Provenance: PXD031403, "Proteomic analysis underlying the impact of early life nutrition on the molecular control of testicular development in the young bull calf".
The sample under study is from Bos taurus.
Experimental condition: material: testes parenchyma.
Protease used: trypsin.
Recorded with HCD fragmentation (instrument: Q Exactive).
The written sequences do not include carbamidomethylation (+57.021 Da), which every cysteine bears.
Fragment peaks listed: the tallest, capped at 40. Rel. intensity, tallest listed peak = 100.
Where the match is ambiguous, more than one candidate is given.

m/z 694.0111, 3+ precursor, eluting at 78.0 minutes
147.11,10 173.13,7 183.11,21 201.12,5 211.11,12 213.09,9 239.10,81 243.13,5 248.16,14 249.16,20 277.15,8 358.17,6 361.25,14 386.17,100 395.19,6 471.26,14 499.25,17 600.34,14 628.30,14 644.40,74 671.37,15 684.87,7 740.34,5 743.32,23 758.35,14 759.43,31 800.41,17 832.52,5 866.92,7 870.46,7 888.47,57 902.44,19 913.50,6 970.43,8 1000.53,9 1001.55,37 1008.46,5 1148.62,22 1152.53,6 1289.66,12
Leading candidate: LYASDQEVLDMHDFLRK 60%
Marked peaks: 147.11: y1, 249.16: a2, 277.15: b2, 866.92: y14++, 902.44: y15++